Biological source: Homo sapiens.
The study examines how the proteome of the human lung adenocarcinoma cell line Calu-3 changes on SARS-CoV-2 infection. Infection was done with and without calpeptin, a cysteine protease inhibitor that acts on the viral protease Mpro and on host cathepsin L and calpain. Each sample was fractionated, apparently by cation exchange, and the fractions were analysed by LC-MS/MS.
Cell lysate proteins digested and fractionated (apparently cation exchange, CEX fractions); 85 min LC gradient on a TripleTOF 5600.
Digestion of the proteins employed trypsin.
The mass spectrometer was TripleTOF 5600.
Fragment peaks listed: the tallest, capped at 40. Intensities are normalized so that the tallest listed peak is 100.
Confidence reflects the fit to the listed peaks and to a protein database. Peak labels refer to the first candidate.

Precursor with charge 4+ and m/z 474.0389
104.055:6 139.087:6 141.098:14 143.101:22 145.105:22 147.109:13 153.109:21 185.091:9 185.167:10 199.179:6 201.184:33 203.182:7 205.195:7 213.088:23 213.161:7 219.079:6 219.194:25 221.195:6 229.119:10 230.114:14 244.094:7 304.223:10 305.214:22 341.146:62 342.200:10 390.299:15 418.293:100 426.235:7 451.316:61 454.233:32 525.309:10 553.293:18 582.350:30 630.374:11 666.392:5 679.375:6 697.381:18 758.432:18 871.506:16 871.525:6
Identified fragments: 451.316 (y1 +K(itraq8)) | 582.350 (y2 +M) | 697.381 (y3 +D) | 418.293 (b1 +(itraq8)-I) | 630.374 (b3 +PD) | 758.432 (b4 +Q) | 871.525 (b5 +L) | 679.375 (y3-H2O) | 390.299 (a1) | 341.146 (PDQ internal) | 342.200 (ILD internal) | 553.293 (PDQLV internal) | 104.055 (Imm-M)
Candidate peptides:
1) (itraq8)-IPDQLVILDMK(itraq8), very high, 99%
Monoisotopic mass: 1892.1266 Da; Bonds covered: 7 of 10; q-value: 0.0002; Protein's organism: Homo sapiens; Order taken from the database: P2-D3, V6-L8